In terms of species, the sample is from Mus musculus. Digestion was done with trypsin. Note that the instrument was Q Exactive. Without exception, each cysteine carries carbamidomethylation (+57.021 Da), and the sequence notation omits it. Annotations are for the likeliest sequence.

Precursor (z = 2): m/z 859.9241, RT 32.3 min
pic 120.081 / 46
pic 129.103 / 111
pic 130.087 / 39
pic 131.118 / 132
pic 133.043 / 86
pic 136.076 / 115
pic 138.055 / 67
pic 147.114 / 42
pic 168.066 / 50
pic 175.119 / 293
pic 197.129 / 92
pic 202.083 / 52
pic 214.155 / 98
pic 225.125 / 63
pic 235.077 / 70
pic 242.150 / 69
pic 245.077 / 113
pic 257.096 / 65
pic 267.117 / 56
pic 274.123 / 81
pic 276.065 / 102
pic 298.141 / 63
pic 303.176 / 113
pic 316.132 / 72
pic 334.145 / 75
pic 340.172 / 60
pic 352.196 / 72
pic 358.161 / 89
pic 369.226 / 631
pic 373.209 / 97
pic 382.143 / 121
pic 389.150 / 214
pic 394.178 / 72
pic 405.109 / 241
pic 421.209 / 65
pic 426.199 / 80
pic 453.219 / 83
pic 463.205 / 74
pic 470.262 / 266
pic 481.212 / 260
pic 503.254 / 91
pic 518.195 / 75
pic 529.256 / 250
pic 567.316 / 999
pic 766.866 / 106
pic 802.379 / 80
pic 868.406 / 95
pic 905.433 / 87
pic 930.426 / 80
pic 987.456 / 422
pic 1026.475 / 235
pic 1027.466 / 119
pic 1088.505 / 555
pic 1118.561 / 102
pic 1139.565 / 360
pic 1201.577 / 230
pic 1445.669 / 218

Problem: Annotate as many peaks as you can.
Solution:
* 147.114 = y1 +K
* 373.209 = y3 +PE
* 470.262 = y4 +P
* 567.316 = y5 +P
* 868.406 = y8 +GDE
* 1026.475 = y10 +GT
* 1139.565 = y11 +L
* 766.866 = y14++ +M(ox)FV
* 334.145 = b3 +VSM(ox)
* 481.212 = b4 +F
* 129.103 = y1-H2O
* 130.087 = y1-NH3
* 426.199 = y8-NH3++
* 316.132 = b3-H2O
* 463.205 = b4-H2O
* 453.219 = a4
* 382.143 = int(SM(ox)F)
* 394.178 = int(M(ox)FV)
* 421.209 = int(EPPP)
* 120.081 = imm. F

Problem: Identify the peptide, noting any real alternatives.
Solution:
* VSM(ox)FVLGTGDEPPPEK: firm

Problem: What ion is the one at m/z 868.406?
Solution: The peak at m/z 868.406 belongs to y8, i.e. the last 8 residues (GDEPPPEK), charge 1+.